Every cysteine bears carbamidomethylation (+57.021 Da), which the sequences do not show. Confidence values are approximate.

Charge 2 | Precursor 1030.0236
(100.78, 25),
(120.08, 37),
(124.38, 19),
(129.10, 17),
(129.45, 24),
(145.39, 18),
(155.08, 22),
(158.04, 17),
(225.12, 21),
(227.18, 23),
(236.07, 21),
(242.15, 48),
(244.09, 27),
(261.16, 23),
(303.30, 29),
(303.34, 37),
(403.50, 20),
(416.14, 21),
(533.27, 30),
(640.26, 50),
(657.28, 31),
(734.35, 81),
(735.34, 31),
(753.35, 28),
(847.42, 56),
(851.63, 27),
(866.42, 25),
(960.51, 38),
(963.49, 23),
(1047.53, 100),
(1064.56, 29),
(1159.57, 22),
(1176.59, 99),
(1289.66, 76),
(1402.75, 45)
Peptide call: LQDDNALLESLLSNSNANK 99%
Formula: C85H143N25O34; Calculated mass: 2058.0229 Da; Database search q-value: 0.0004; Precursor neutral mass: 2058.033 Da
Peaks accounted for: 1047.53 is y10 | 1176.59 is y11 | 734.35 is y7 | 1289.66 is y12 | 847.42 is y8 | 640.26 is b6-17 | 242.15 is b2 | 1402.75 is y13 | 960.51 is y9 | 657.28 is b6 | 533.27 is y5 | 753.35 is b7-17 | 244.09 is internal QD | 866.42 is b8-17 | 261.16 is y2 | 227.18 is internal LL | 1159.57 is y11-17 | 225.12 is b2-17 | 416.14 is internal DDNA | 129.10 is y1-18

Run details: Cleaved with trypsin. Fragmentation used: HCD.